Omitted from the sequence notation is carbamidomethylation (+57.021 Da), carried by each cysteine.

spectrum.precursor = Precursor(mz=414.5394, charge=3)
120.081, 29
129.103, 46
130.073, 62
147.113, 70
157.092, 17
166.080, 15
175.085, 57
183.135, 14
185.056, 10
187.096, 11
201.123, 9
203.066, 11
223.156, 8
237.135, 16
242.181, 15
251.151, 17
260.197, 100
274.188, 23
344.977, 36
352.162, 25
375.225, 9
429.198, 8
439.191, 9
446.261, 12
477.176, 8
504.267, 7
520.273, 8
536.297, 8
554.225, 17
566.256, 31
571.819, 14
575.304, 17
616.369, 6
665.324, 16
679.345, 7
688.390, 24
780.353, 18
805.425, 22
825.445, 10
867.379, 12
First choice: DSDVHLEADIK
Certainty: near certain, 99%
Not ruled out: -
Mods: none
Formula: C52H84N14O21
Calculated monoisotopic mass: 1240.5935 Da
Error: +2.3 ppm
Source protein: UPF0423 protein BruAb2_0820 (BruAb2_0820, Q577H1)
Neutral mass: 1240.596 Da
Order not fixed by the main ion series: D1-S2, D3-V4
Peak annotations: y1-H2O at 129.103, y1 at 147.113, b2-H2O at 185.056, b2 at 203.066, y2 at 260.197, internal-DVH at 352.162, y3 at 375.225, internal-LEAD at 429.198, internal-SDVH at 439.191, y4 at 446.261, y9 2+ at 520.273, b5 at 554.225, y5 at 575.304, y6 at 688.390, y7 at 825.445, b8 at 867.379

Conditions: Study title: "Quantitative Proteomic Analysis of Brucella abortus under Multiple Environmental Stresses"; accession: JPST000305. Source organism: Brucella abortus. The sample: strain: 104-M; material: cells. Protease used: trypsin. Source instrument: Q Exactive.